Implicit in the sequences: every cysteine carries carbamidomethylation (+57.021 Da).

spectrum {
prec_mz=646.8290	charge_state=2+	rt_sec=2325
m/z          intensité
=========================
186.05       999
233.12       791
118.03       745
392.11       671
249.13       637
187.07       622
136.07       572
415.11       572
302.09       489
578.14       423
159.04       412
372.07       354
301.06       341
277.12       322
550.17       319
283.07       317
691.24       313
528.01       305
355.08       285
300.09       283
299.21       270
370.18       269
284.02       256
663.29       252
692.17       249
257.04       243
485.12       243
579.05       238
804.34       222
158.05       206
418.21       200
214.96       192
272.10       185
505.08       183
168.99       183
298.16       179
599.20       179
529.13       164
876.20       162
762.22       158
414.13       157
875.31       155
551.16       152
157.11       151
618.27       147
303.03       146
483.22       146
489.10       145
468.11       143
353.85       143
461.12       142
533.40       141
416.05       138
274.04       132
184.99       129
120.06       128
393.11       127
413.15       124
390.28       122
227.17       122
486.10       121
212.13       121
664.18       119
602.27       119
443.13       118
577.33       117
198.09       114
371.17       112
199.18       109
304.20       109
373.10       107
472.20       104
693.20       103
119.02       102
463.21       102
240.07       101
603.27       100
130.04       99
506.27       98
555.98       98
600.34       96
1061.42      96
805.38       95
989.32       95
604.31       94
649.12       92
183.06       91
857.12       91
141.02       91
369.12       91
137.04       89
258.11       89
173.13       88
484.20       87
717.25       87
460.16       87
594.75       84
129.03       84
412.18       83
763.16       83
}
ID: YLDWILANADV 0.99
Modifications: none | Molecular formula: C61H89N13O18 | Calculated mass: 1291.6449 Da | Intensity explained: 27% | Bond coverage: 8 of 10 | Observed mass: 1291.643 Da
Fragment annotation: 118.03 is y1, 159.04 is W immonium, 233.12 is y2, 249.13 is a2, 277.12 is b2, 392.11 is b3, 393.11 is b3 M+1, 418.21 is y4, 489.10 is y5, 550.17 is a4, 578.14 is b4, 602.27 is y6, 691.24 is b5, 804.34 is b6, 805.38 is b6 M+1

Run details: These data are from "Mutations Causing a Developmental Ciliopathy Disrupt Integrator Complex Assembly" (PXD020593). Species listed for the study: Drosophila melanogaster and Homo sapiens. Experimental condition: strain: S2. Enzyme: trypsin. The instrument used was Orbitrap Fusion. Low-resolution MS/MS; allow 0.5 m/z on fragment masses.